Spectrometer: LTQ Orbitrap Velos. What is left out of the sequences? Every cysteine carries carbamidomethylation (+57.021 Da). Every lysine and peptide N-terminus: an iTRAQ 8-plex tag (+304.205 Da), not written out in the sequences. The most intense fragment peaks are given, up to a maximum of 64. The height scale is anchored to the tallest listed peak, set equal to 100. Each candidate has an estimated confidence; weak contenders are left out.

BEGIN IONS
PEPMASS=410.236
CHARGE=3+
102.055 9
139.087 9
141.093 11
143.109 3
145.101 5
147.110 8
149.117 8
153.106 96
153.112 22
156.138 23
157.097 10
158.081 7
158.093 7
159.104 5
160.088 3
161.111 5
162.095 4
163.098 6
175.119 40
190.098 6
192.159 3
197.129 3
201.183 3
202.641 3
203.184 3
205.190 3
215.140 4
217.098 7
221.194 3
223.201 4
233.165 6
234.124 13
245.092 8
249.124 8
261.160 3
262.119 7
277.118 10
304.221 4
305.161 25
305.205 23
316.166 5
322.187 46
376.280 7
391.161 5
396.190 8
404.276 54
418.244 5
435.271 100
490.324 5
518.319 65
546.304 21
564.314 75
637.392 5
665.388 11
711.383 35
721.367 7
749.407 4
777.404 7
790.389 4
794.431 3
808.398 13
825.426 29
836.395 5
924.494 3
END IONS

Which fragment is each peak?
102.055 [imm(E)] | 158.093 [y1-NH3] | 175.119 [y1] | 233.165 [IF-CO internal] | 234.124 [NF-CO internal] | 249.124 [FE-CO internal] | 261.160 [IF internal] | 262.119 [NF internal] | 277.118 [FE internal] | 305.161 [y2-NH3] | 322.187 [y2] | 391.161 [NFE internal] | 418.244 [y3-NH3] | 435.271 [y3] | 490.324 [a2] | 518.319 [b2] | 546.304 [y4-H2O] | 564.314 [y4] | 637.392 [a3] | 665.388 [b3] | 711.383 [y5] | 777.404 [b4-NH3] | 794.431 [b4] | 808.398 [y6-NH3] | 825.426 [y6]

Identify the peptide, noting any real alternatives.
VNFEIFR
Estimated probability: 99%